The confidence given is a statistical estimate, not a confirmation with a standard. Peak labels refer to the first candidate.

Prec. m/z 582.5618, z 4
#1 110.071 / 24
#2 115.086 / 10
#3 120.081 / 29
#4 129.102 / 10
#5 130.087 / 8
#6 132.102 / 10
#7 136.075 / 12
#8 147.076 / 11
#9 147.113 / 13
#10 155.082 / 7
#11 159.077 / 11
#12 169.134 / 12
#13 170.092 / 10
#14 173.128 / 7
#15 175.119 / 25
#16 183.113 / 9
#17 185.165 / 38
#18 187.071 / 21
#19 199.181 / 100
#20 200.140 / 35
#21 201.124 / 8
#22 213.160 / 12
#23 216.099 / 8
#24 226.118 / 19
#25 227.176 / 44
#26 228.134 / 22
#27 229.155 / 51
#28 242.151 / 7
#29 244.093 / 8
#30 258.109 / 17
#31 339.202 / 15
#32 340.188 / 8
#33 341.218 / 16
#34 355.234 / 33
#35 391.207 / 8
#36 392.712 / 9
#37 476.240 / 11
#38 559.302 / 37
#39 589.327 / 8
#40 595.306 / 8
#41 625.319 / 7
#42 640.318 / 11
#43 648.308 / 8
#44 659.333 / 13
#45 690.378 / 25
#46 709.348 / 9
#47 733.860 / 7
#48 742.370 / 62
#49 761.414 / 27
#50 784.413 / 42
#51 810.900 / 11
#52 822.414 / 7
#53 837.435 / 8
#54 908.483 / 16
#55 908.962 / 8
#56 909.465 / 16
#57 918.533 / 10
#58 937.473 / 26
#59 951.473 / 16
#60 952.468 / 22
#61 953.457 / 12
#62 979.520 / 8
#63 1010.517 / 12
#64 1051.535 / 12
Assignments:
ion	m/z
y1	175.119
y5	559.302
y7	784.413
y7 2+	392.712
y14 2+	742.370
y15 2+	810.900
y17 2+	908.962
y18 2+	937.473
y18 3+	625.319
b2	227.176
b3	341.218
y14-NH3 2+	733.860
a2	199.181
int. GPVH	391.207
immonium H	110.071
y17 2+ M+1	909.465
Leading candidate: IINLGPVHPGPLSPEPQPMGVR, carrying a sodium ion in place of a proton (+21.982 Da) at an undetermined site
Confidence: tentative

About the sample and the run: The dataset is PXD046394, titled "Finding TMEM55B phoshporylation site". The origin of the sample is Homo sapiens. Proteolysis: trypsin. The peptide ions were fragmented by HCD; the mass spectrometer was Orbitrap Fusion Lumos.